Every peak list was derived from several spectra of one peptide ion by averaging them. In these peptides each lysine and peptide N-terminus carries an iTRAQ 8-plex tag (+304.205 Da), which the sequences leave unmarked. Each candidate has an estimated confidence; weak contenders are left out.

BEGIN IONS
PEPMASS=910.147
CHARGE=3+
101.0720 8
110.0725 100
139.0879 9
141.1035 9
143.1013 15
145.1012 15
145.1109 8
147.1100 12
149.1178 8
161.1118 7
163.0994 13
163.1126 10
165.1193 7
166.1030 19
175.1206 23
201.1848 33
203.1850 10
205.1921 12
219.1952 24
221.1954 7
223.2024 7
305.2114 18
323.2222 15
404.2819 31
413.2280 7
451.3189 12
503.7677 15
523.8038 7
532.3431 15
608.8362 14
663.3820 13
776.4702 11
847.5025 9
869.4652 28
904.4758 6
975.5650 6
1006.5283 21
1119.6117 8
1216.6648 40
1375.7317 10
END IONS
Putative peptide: VQMLAQAAEEHPLHGGTGIAHTR (confidence 99%)
Formula: C110[13C]7H190N37[15N]O35S
Monoisotopic mass: 2727.4182 Da
Backbone bonds with an ion: 13 of 22
From protein: Glutamine--fructose-6-phosphate aminotransferase [isomerizing] (glmS, P17169)
Protein positions: 52-74
Taxon: Escherichia coli
Order taken from the database: A7-E10, G15-A20, H21-T22
Fragment assignments: y1 175.1206 | y3 413.2280 | y9 869.4652 | y10 1006.5283 | y10 2+ 503.7677 | y11 1119.6117 | y12 1216.6648 | y12 2+ 608.8362 | b1 404.2819 | b2 532.3431 | b3 663.3820 | b4 776.4702 | b5 847.5025 | b6 975.5650 | b10 1375.7317 | precursor-NH3 3+ 904.4758 | immonium Q 101.0720 | immonium H 110.0725 | cleaved tag 305.2114

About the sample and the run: Derived from Escherichia coli. Fragmentation method: HCD.